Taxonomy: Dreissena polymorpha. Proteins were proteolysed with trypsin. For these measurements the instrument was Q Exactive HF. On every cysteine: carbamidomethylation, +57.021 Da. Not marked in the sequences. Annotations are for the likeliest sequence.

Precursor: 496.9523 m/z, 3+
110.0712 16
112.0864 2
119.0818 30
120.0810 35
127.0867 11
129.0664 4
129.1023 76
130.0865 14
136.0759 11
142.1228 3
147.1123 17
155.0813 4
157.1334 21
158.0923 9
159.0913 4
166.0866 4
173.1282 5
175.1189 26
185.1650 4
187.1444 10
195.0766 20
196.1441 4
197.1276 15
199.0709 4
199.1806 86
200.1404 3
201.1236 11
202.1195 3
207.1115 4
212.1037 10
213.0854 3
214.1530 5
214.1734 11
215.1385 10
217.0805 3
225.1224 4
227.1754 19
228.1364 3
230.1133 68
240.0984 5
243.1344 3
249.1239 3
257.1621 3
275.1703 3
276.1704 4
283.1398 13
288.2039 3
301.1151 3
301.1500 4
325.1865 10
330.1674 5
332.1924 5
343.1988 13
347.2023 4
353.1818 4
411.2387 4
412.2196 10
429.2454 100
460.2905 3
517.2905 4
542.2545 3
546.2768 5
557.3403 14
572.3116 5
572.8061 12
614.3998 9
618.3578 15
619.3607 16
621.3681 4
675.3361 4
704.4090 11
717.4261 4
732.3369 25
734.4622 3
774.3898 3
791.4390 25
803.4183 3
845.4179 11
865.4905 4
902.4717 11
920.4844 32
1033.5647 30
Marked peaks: y1 147.1123; y2 275.1703; y3 332.1924; y4 429.2454; y5 557.3403; y6 704.4090; y7 791.4390; y8 920.4844; y9 1033.5647; y9^2+ 517.2905; b2 227.1754; y1-H2O 129.1023; y1-NH3 130.0865; y2-H2O 257.1621; y4-NH3 412.2196; y8-H2O 902.4717; y10-H2O^2+ 572.3116; y10-NH3^2+ 572.8061; a2 199.1806; int. PG-CO 127.0867; int. PG 155.0813; int. LT-CO 187.1444; int. LT-H2O 197.1276; int. ES-H2O 199.0709; int. TQ-CO 202.1195; int. TQ-H2O 212.1037; int. LT 215.1385; int. ES 217.0805; int. LE-H2O 225.1224; int. TQ 230.1133; int. LE 243.1344; int. FK 276.1704; int. PGQ 283.1398; int. LTQ-H2O 325.1865; int. LES 330.1674; int. LTQ 343.1988; immonium F 120.0810
Candidate sequences: {"LLTQLESFKPGQK": "99%"}
Mods: none
Mass error: +0.2 ppm
Stretches of unproven order: T3-Q4